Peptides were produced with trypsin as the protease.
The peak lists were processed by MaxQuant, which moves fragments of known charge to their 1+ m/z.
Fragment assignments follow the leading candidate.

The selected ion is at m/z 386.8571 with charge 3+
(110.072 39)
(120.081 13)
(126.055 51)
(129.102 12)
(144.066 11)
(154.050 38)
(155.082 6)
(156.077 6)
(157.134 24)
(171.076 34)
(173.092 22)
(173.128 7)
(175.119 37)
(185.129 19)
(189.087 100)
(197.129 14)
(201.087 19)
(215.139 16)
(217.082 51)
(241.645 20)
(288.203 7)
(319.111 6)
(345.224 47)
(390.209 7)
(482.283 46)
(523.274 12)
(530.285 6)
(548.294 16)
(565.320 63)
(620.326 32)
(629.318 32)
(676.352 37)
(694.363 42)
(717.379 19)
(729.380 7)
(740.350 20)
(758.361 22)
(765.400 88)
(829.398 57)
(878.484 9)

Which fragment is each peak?
189.087 -> a2, 765.400 -> y7-CH4SO, 565.320 -> y5-CH4SO, 829.398 -> y7, 217.082 -> b2, 345.224 -> y3, 482.283 -> y4, 694.363 -> y6-CH4SO, 110.072 -> H immonium, 175.119 -> y1, 629.318 -> y5, 157.134 -> internal-IA-CO, 173.092 -> internal-AE-CO, 758.361 -> y6, 740.350 -> y6-H2O, 241.645 -> y4++, 201.087 -> internal-AE, 185.129 -> internal-IA, 878.484 -> y8-CH4SO, 288.203 -> y2

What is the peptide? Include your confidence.
SEIAEM[+15.9949]HGIR
P(correct): 0.99

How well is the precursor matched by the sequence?
The error is -0.4 ppm, given a calculated m/z of 386.8572.